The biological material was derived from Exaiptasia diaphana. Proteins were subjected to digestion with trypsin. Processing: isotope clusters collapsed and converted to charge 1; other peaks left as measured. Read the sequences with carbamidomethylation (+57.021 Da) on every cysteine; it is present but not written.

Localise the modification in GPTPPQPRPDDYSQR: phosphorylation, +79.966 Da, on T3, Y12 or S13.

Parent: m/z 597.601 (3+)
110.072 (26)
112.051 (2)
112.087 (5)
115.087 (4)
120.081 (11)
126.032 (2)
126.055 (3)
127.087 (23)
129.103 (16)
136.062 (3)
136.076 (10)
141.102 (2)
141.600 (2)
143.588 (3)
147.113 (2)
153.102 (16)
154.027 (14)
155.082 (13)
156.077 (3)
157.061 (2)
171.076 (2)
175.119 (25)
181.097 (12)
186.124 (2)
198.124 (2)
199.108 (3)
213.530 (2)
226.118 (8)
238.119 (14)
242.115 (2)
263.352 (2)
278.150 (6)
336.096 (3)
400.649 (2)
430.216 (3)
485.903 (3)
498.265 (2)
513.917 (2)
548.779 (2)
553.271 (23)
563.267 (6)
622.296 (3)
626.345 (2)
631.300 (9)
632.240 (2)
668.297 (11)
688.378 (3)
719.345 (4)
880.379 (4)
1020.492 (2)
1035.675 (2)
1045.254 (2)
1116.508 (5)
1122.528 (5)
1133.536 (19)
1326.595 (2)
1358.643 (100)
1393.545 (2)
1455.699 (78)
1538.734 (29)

Checked against y4 at 553.271, y11 at 1358.643 and y12 at 1455.699: T3 fits, no fit for Y12. Checked against y4 at 553.271, y11 at 1358.643 and y12 at 1455.699: T3 fits, no fit for S13. Assigned site T3: GPT[Phospho]PPQPRPDDYSQR.

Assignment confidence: 99%
Assigned peaks: y11 (1358.643); y12 (1455.699); y13-H3PO4 (1538.734); y1 (175.119); y4 (553.271); a2 (127.087); y9 (1133.536); b3-H3PO4 (238.119); b2 (155.082); y5 (668.297); imm Y (136.076); y10^2 (631.300); internal PQ (226.118); y9-NH3 (1116.508); imm R-NH3 (112.087); y7 (880.379); y12-H2O^2 (719.345); y10-H2O^2 (622.296); b3 (336.096); y12^3 (485.903); internal PQ-CO (198.124)